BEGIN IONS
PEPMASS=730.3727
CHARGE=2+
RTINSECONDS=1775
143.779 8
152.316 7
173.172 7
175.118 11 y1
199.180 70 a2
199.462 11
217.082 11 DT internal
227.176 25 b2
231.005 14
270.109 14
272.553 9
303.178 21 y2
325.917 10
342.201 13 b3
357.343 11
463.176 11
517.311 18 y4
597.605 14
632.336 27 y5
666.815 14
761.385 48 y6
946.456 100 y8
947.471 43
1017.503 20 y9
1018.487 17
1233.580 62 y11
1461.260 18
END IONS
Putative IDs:
#1 ILDTAGQEDTIQR [confident, 99%]
Molecular formula: C60H102N18O24; Monoisotopic mass: 1458.7314 Da; Intensity explained: 67%; Cleavages seen: 9 of 12; Neutral mass: 1458.731 Da

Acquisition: Organism of origin: Homo sapiens. Frag. method: HCD.